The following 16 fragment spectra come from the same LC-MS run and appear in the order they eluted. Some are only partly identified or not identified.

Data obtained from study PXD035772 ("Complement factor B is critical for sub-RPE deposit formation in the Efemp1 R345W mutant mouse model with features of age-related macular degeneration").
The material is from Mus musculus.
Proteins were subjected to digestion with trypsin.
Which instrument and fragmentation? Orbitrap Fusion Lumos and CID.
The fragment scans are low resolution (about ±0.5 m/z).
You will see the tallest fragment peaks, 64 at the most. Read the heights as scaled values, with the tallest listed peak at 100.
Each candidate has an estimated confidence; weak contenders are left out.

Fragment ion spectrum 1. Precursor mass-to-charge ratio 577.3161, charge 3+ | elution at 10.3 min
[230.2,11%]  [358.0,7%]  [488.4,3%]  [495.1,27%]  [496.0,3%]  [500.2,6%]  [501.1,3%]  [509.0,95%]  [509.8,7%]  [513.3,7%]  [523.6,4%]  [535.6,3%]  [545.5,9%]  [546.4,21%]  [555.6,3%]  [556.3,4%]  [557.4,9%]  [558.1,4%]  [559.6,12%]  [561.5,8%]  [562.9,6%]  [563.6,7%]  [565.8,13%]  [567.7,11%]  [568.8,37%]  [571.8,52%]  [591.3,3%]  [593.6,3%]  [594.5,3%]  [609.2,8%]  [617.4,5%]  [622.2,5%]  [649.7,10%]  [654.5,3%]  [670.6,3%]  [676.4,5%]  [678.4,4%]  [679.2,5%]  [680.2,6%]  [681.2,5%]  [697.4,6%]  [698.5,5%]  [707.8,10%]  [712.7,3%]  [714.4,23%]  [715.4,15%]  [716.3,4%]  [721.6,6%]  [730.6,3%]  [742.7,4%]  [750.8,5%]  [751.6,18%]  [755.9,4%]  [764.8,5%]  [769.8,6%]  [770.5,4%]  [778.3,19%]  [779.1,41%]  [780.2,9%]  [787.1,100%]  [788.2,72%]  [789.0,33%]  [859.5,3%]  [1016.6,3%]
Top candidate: [TMT6plex]-SGNGGGK[TMT6plex]PPSGSNR
Confidence in the match: 0.99
Intensity explained: 23%; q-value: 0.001; Residues whose order the peaks leave open: G2-N3, G5-K7, P9-S10, G11-S12
Assigned peaks: 617.4: y6, 714.4: y7, 707.8: y13++, 488.4: b3, 545.5: b4, 1016.6: b7, 509.0: b7++, 557.4: b8++, 649.7: b10++, 721.6: b12++, 778.3: b13++

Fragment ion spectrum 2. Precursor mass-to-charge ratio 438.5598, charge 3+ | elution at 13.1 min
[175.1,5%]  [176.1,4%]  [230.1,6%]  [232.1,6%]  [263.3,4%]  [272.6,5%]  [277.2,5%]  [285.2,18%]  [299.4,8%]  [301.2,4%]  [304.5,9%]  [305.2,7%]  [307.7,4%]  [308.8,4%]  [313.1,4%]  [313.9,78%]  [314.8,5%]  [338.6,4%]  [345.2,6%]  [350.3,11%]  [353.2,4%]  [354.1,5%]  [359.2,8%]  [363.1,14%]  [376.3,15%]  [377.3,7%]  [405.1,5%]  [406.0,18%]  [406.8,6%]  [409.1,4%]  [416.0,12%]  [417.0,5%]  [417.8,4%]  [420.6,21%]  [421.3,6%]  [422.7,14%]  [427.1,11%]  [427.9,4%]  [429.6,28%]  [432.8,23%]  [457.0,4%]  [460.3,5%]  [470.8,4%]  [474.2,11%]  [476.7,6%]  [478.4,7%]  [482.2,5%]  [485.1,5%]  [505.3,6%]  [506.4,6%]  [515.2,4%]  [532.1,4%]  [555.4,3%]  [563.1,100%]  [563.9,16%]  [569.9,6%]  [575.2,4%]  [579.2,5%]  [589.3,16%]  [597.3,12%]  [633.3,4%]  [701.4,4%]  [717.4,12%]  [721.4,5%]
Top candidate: [TMT6plex]-ETHQDELGR
Confidence in the match: 0.99
Intensity explained: 21%; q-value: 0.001; Residues whose order the peaks leave open: E1-T2
Assigned peaks: 175.1: y1, 232.1: y2, 345.2: y3, 474.2: y4, 589.3: y5, 717.4: y6, 460.3: b2, 597.3: b3, 363.1: b4++, 420.6: b5++, 350.3: y6-H2O++, 432.8: p-H2O+++

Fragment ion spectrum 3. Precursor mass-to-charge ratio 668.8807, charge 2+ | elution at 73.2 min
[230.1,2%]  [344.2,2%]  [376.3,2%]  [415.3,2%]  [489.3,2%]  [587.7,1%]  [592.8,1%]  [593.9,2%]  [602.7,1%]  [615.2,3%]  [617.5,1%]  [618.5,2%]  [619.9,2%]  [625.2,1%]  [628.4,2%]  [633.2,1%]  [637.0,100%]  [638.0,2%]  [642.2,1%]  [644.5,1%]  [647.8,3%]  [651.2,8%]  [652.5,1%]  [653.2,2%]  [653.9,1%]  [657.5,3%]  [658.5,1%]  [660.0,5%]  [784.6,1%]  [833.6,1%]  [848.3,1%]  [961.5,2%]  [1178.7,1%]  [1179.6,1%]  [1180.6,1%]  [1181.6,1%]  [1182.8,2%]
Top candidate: [TMT6plex]-NVM[Oxidation]EELK[TMT6plex]
Confidence in the match: 0.90
Intensity explained: 3%; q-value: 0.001; Residues whose order the peaks leave open: N1-K7
Assigned peaks: 660.0: p-H2O++

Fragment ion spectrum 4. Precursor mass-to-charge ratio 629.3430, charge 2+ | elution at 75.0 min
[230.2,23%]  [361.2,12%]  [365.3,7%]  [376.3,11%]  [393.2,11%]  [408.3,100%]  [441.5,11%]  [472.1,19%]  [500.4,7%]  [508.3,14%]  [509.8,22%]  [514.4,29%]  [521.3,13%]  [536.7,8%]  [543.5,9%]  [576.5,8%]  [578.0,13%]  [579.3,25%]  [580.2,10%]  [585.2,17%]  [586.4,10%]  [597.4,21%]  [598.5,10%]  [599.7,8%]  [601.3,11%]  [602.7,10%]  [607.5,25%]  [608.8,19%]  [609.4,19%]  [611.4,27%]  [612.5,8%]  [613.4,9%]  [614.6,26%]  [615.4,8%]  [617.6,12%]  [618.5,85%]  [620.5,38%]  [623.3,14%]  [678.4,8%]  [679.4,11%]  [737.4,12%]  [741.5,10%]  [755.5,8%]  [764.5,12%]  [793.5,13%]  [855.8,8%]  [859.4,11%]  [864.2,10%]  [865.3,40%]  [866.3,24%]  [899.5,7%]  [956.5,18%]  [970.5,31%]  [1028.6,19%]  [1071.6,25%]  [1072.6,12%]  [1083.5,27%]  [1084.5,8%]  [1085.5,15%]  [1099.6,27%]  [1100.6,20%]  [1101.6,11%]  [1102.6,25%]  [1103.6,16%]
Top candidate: [TMT6plex]-YQGYTGALR
Confidence in the match: 0.90
Intensity explained: 20%; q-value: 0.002; Residues whose order the peaks leave open: G3-Y4, T5-G6
Assigned peaks: 737.4: y7, 865.3: y8, 393.2: b1, 521.3: b2, 741.5: b4, 899.5: b6, 970.5: b7, 1083.5: b8, 500.4: y5-NH3, 365.3: a1, 620.5: p-H2O++, 866.3: y8 iso1, 1084.5: b8 iso1

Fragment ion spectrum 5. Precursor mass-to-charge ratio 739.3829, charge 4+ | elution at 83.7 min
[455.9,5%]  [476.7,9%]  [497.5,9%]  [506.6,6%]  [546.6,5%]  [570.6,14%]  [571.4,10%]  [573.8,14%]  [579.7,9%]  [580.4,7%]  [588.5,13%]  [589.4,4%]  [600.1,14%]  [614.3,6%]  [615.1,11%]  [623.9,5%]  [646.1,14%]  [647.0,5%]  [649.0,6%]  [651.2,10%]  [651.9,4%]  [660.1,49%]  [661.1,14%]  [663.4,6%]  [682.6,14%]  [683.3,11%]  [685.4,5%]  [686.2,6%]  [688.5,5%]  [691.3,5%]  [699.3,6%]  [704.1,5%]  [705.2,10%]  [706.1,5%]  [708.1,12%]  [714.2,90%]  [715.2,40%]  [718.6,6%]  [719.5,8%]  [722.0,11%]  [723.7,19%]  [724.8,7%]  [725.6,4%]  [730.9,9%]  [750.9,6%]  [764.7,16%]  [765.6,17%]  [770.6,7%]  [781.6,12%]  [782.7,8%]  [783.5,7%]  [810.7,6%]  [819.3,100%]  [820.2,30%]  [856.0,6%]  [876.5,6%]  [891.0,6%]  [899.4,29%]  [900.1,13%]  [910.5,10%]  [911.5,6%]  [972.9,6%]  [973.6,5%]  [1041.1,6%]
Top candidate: [TMT6plex]-SHEVVETM[Oxidation]C[Carbamidomethyl]PLPTATTGNVHTAK[TMT6plex]
Confidence in the match: 0.99
Intensity explained: 40%; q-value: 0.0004; Residues whose order the peaks leave open: S1-V5, T7-C9, P12-T13, A14-V19, H20-K23
Assigned peaks: 685.4: y4, 615.1: y10++, 714.2: y12++, 770.6: y13++, 819.3: y14++, 781.6: b5, 910.5: b6, 660.1: b9++, 682.6: b4 or y17+++, 899.4: b14++ or y15++, 911.5: b6 iso1

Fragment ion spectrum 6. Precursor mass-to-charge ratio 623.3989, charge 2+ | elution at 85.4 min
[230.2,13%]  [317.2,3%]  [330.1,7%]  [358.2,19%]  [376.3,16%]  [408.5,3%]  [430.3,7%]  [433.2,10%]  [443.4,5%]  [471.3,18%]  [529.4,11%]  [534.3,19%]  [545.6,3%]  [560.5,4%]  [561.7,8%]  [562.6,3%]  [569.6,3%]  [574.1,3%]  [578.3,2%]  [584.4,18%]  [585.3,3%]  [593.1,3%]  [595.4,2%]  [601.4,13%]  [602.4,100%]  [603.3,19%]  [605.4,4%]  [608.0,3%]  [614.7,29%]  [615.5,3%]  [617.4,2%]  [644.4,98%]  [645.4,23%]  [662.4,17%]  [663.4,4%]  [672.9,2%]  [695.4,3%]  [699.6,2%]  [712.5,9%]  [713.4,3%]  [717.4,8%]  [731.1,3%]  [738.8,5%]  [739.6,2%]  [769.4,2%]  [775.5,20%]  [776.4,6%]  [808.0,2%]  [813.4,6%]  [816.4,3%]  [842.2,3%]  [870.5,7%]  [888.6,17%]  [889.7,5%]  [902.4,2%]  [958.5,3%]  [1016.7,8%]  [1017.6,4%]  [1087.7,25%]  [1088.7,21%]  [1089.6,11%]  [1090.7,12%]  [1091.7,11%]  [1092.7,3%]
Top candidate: [TMT6plex]-QLLQTGK[TMT6plex]
Confidence in the match: 0.99
Intensity explained: 47%; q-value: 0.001; Residues whose order the peaks leave open: none
Assigned peaks: 376.3: y1, 433.2: y2, 534.3: y3, 662.4: y4, 775.5: y5, 888.6: y6, 358.2: b1, 471.3: b2, 584.4: b3, 712.5: b4, 813.4: b5, 644.4: y4-H2O, 695.4: b4-NH3, 330.1: a1, 443.4: a2, 614.7: p-H2O++, 585.3: b3 iso1, 663.4: y4 iso1, 713.4: b4 iso1, 776.4: y5 iso1, 889.7: y6 iso1

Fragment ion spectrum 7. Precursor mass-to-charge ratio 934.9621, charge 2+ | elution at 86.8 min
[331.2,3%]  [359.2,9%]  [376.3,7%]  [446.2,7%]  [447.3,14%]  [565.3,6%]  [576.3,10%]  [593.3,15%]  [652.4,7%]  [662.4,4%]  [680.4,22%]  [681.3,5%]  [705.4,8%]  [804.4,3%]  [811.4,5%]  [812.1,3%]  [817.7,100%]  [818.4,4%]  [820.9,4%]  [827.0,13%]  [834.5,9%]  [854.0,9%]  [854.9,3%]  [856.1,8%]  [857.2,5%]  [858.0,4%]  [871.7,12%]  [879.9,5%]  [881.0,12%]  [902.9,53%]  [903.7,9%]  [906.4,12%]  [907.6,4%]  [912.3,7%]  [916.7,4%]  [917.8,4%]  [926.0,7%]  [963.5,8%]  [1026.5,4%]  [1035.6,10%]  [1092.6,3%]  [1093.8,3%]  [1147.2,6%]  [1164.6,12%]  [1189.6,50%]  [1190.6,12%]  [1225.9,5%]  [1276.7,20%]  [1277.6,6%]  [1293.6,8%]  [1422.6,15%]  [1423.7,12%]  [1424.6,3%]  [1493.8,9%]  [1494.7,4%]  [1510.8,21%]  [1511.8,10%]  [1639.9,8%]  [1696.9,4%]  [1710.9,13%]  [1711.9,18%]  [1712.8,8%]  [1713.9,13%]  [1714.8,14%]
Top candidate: [TMT6plex]-ESFSPEEEEEAK[TMT6plex]
Confidence in the match: 0.99
Intensity explained: 49%; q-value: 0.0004; Residues whose order the peaks leave open: none
Assigned peaks: 376.3: y1, 447.3: y2, 576.3: y3, 705.4: y4, 834.5: y5, 963.5: y6, 1092.6: y7, 1189.6: y8, 1276.7: y9, 1423.7: y10, 1510.8: y11, 359.2: b1, 446.2: b2, 593.3: b3, 680.4: b4, 906.4: b6, 1035.6: b7, 1164.6: b8, 1293.6: b9, 1422.6: b10, 1493.8: b11, 662.4: b4-H2O, 331.2: a1, 565.3: a3, 652.4: a4, 926.0: p-H2O++, 681.3: b4 iso1, 1190.6: y8 iso1, 1277.6: y9 iso1, 1424.6: y10 iso1, 1494.7: b11 iso1, 1511.8: y11 iso1

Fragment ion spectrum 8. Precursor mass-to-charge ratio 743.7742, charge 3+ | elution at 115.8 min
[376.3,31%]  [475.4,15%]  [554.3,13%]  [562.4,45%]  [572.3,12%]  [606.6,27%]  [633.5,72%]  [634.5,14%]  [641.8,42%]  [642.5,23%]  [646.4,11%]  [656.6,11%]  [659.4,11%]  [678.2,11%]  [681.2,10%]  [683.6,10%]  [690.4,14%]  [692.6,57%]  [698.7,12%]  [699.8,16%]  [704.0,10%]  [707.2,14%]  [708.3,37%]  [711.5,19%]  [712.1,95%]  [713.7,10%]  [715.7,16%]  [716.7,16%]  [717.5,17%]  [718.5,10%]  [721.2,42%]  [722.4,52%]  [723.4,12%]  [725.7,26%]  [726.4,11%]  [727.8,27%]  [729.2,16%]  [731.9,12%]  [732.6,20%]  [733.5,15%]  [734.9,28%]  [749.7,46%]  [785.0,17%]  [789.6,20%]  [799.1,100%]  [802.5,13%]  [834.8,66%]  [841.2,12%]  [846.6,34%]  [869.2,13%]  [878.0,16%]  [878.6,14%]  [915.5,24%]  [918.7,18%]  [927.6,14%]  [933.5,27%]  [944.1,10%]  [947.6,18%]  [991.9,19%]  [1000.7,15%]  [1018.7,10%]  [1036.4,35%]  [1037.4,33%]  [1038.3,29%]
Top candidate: [TMT6plex]-LAARPYPAAAATGGVASVK[TMT6plex]
Confidence in the match: 0.99
Intensity explained: 51%; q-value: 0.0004; Residues whose order the peaks leave open: A2-A10
Assigned peaks: 376.3: y1, 475.4: y2, 562.4: y3, 633.5: y4, 732.6: y5, 789.6: y6, 846.6: y7, 947.6: y8, 1018.7: y9, 944.1: y18++, 606.6: b10++, 641.8: b11++, 692.6: b12++, 721.2: b13++, 749.7: b14++, 799.1: b15++, 834.8: b16++, 878.0: b17++, 927.6: b18++, 712.1: b13-H2O++, 634.5: y4 iso1

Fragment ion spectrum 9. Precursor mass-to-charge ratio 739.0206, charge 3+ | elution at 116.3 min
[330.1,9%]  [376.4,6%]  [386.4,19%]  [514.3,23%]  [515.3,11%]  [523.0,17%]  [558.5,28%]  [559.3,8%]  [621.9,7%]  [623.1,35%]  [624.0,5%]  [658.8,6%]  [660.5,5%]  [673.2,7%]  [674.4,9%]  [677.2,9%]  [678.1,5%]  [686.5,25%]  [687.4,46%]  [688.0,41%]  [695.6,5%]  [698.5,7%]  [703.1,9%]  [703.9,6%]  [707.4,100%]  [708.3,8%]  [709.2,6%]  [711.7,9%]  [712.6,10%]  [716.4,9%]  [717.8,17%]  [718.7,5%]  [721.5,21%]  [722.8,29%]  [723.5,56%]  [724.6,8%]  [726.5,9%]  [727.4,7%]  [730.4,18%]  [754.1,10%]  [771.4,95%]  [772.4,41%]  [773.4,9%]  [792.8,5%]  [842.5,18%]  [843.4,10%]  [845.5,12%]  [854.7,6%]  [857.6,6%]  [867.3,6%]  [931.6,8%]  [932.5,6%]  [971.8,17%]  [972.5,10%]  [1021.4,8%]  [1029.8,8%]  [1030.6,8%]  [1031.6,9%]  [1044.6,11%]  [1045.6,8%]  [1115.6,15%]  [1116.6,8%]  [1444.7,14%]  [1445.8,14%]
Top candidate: [TMT6plex]-ESIQEDLAEEAPC[Carbamidomethyl]PQGGR
Confidence in the match: 0.99
Intensity explained: 44%; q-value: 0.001; Residues whose order the peaks leave open: E1-D6, P14-R18
Assigned peaks: 514.3: y5, 674.4: y6, 771.4: y7, 386.4: y7++, 842.5: y8, 931.6: b6, 1044.6: b7, 523.0: b7++, 1115.6: b8, 558.5: b8++, 623.1: b9++, 1444.7: b11, 722.8: b11++, 687.4: b10++ or b4, 772.4: y7 iso1, 843.4: y8 iso1, 932.5: b6 iso1, 1045.6: b7 iso1, 1116.6: b8 iso1, 1445.8: b11 iso1

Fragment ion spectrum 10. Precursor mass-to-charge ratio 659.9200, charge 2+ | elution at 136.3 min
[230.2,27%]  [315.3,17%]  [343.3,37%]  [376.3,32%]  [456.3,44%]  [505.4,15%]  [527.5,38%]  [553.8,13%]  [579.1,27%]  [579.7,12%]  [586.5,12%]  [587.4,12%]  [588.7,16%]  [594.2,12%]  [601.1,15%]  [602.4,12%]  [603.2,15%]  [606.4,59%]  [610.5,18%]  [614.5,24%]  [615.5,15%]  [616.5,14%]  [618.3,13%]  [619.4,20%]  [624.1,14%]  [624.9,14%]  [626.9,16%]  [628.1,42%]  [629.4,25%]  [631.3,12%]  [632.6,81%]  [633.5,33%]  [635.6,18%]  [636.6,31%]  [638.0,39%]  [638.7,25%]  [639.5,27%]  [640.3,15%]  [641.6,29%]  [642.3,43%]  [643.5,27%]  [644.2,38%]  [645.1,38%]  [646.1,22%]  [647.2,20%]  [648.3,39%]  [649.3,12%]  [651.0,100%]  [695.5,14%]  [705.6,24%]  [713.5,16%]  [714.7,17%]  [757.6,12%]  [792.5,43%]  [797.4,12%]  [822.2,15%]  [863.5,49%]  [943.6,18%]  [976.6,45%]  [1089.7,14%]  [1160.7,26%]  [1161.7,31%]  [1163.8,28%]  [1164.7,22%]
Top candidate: [TMT6plex]-LLASVTEK[TMT6plex]
Confidence in the match: 0.99
Intensity explained: 35%; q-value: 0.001; Residues whose order the peaks leave open: none
Assigned peaks: 376.3: y1, 505.4: y2, 606.4: y3, 705.6: y4, 792.5: y5, 863.5: y6, 976.6: y7, 343.3: b1, 456.3: b2, 527.5: b3, 614.5: b4, 713.5: b5, 943.6: b7, 695.5: b5-H2O, 315.3: a1, 651.0: p-H2O++

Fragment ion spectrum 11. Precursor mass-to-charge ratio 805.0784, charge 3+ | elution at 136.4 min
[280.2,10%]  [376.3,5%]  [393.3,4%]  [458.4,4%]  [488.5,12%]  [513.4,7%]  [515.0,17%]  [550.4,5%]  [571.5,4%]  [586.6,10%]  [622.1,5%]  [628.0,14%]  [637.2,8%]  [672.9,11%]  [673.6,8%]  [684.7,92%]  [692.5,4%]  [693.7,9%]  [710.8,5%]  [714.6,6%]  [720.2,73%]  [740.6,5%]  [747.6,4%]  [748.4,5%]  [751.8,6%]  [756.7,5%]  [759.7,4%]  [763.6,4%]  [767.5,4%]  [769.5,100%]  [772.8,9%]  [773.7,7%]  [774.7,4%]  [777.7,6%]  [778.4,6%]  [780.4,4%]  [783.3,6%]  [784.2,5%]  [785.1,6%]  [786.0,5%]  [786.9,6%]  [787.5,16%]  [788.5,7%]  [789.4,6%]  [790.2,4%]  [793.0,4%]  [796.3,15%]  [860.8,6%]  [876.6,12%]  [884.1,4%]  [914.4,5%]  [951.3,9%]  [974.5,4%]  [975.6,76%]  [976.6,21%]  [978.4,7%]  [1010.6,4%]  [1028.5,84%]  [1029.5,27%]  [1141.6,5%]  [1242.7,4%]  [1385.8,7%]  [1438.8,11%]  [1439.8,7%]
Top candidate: [TMT6plex]-VC[Carbamidomethyl]TTAGGVPVTLPSDDTPSGPR
Confidence in the match: 0.90
Intensity explained: 71%; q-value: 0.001; Residues whose order the peaks leave open: V1-G7, P9-V10, P13-T17, P18-R22
Assigned peaks: 513.4: y5, 1028.5: y10, 515.0: y10++, 1141.6: y11, 571.5: y11++, 1242.7: y12, 622.1: y12++, 1438.8: y14, 720.2: y14++, 769.5: y15++, 876.6: b7, 975.6: b8, 488.5: b8++, 586.6: b10++, 1385.8: b12, 693.7: b12++, 951.3: b17++, 1010.6: y10-H2O, 628.0: b11-H2O++, 684.7: b12-H2O++, 976.6: b8 iso1, 1029.5: y10 iso1, 1439.8: y14 iso1

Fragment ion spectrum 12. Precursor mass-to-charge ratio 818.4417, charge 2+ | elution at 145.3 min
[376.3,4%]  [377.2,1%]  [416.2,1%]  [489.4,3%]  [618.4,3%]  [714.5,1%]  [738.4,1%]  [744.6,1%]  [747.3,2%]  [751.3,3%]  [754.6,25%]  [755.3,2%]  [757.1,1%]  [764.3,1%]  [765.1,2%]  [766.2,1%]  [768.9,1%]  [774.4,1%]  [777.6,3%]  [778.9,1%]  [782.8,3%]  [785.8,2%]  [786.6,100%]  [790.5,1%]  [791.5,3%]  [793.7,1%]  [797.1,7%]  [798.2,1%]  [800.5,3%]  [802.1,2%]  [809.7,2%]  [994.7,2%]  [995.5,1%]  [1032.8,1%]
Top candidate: [TMT6plex]-GEGLQLM[Oxidation]NLM[Oxidation]LR
Confidence in the match: 0.70
Competing matches: another sequence or form 0.30
Assigned peaks: 791.5: y6-H2O

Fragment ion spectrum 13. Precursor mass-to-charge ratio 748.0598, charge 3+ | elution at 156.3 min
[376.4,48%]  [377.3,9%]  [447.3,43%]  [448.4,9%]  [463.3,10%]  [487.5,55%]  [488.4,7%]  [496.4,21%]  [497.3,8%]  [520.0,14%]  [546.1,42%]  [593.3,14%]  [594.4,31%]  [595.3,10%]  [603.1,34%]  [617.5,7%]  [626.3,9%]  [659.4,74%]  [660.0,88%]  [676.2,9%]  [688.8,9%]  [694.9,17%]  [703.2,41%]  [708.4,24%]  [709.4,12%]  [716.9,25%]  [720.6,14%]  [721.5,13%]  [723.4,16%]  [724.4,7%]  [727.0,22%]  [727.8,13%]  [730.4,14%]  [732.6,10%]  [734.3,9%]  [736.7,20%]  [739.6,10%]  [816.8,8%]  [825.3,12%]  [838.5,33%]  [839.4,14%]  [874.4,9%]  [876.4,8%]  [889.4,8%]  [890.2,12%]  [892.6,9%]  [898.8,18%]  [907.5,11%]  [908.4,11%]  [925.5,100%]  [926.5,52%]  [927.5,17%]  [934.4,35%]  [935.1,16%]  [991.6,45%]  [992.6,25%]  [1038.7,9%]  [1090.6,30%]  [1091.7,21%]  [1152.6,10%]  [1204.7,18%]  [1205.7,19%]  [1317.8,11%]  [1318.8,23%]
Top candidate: [TMT6plex]-YSIDPSVVNISDEM[Oxidation]AK[TMT6plex]
Confidence in the match: 0.99
Intensity explained: 66%; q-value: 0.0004; Residues whose order the peaks leave open: Y1-I3, P5-S6
Assigned peaks: 376.4: y1, 447.3: y2, 594.4: y3, 723.4: y4, 838.5: y5, 925.5: y6, 1038.7: y7, 520.0: y7++, 1152.6: y8, 626.3: y9++, 676.2: y10++, 593.3: b3, 708.4: b4, 892.6: b6, 991.6: b7, 1090.6: b8, 546.1: b8++, 1204.7: b9, 603.1: b9++, 1317.8: b10, 659.4: b10++, 703.2: b11++, 898.8: b14++, 934.4: b15++, 907.5: y6-H2O, 617.5: y9-H2O++, 874.4: b6-H2O, 463.3: y6++ or b2-NH3, 825.3: y13++ or b13++, 377.3: y1 iso1, 448.4: y2 iso1, 595.3: y3 iso1, 709.4: b4 iso1, 724.4: y4 iso1, 839.4: y5 iso1, 926.5: y6 iso1, 992.6: b7 iso1, 1091.7: b8 iso1

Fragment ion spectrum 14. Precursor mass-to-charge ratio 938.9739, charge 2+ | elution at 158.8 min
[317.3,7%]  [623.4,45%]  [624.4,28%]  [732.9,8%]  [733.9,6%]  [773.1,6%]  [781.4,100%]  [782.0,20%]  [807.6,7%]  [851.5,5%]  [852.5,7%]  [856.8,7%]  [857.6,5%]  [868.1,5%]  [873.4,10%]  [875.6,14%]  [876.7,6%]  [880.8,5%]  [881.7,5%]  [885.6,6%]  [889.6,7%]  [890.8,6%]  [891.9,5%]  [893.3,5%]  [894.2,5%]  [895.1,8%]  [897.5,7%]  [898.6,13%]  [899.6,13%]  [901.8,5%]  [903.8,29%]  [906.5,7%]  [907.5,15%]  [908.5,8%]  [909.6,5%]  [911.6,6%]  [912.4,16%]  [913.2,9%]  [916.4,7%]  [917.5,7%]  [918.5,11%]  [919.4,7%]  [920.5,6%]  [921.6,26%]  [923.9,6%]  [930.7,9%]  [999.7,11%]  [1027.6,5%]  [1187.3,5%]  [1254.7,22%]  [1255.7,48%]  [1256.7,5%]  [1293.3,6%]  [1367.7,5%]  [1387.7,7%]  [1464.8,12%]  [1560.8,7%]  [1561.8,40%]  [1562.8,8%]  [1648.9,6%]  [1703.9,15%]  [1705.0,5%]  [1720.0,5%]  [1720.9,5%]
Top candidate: [TMT6plex]-SPPGMNNVLDYGLDR
Confidence in the match: 0.60
Competing matches: another sequence or form 0.40
Assigned peaks: 623.4: y5, 851.5: y7, 1560.8: y14, 317.3: b1, 1254.7: b10

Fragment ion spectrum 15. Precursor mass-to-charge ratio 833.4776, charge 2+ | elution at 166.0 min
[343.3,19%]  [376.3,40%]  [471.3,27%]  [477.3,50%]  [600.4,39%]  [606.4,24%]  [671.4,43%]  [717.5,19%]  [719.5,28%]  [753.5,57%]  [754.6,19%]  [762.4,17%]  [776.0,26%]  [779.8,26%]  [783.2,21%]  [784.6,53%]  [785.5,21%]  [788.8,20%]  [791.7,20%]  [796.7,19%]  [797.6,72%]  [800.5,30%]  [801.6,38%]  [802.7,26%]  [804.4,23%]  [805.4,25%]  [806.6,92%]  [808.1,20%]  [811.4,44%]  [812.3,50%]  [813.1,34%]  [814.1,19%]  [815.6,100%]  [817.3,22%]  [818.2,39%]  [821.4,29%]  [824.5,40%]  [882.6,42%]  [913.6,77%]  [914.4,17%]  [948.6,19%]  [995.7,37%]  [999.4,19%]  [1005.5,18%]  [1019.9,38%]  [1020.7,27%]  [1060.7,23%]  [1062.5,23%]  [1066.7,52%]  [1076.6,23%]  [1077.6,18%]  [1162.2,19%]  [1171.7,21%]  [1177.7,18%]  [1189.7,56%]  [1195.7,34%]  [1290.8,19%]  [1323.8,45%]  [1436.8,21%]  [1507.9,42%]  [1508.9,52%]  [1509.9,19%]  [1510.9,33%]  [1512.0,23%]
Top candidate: [TMT6plex]-LQEALEFETK[TMT6plex]
Confidence in the match: 0.99
Intensity explained: 41%; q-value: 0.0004; Residues whose order the peaks leave open: none
Assigned peaks: 376.3: y1, 477.3: y2, 606.4: y3, 753.5: y4, 882.6: y5, 995.7: y6, 1066.7: y7, 1195.7: y8, 1323.8: y9, 343.3: b1, 471.3: b2, 600.4: b3, 671.4: b4, 784.6: b5, 913.6: b6, 1060.7: b7, 1189.7: b8, 1290.8: b9, 1177.7: y8-H2O, 1171.7: b8-H2O, 824.5: p-H2O++, 754.6: y4 iso1, 785.5: b5 iso1, 914.4: b6 iso1

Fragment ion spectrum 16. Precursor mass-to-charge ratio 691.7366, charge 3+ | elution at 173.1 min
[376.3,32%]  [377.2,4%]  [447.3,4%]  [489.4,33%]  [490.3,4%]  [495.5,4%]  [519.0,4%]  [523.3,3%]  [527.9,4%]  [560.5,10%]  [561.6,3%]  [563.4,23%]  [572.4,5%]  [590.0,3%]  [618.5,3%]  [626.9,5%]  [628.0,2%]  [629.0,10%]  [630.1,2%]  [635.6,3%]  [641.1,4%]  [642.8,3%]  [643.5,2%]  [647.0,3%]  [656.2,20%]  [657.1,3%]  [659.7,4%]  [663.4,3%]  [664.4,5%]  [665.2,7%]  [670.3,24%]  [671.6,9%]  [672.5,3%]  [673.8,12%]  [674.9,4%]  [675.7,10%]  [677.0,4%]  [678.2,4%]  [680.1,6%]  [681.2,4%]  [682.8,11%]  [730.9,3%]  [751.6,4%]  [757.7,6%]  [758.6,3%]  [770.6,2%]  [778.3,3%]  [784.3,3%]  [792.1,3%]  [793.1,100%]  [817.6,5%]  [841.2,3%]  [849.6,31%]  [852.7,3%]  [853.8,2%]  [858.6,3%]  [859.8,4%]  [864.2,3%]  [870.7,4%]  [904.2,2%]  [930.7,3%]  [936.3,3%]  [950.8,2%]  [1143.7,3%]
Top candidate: [TMT6plex]-AELQAQTTALEQAIK[TMT6plex]
Confidence in the match: 0.99
Intensity explained: 53%; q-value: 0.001; Residues whose order the peaks leave open: A1-Q6, T7-A9, E11-Q12
Assigned peaks: 376.3: y1, 489.4: y2, 560.5: y3, 817.6: y5, 930.7: y6, 870.7: b6, 1143.7: b9, 629.0: b10++, 793.1: b13++, 849.6: b14++, 563.4: b9-H2O++, 377.2: y1 iso1, 490.3: y2 iso1, 561.6: y3 iso1